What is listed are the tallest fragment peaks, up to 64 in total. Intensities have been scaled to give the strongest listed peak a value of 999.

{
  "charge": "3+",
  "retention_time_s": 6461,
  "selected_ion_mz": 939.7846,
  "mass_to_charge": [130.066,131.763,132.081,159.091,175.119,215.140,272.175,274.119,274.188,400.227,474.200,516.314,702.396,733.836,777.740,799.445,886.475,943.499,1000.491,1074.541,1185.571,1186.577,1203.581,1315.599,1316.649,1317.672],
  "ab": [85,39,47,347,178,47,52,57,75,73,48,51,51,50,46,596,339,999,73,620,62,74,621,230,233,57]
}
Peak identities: 159.091 -> immonium W, 175.119 -> y1, 215.140 -> b2, 274.188 -> y2, 400.227 -> y6^2, 516.314 -> y4, 702.396 -> y5, 799.445 -> y6, 886.475 -> y7, 943.499 -> y8, 1000.491 -> b9, 1074.541 -> y9, 1185.571 -> y10-H2O, 1186.577 -> y10-H2O 13C, 1203.581 -> y10, 1315.599 -> b12
Sequences that fit:
  ITKDGQEEVAEDWLEMGSPWEIVR (prob. 99%)
Mods: none
Molecular formula: C124H189N31O42S
Backbone bonds with an ion: 12 of 23
Source protein: Alpha-1,4 glucan phosphorylase (KK1_022782, A0A151T017)
Position in protein: 226-249
Taxon: Cajanus cajan
Precursor neutral mass: 2816.332 Da
Order taken from the database: I1-T2, K3-V9, A10-D12, W13-L14, E21-I22

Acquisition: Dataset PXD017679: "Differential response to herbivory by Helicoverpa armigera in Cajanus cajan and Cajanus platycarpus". The sample was obtained from Cajanus cajan. Experimental condition: material: leaf. Digestion enzyme: trypsin. Data were collected on Q Exactive HF.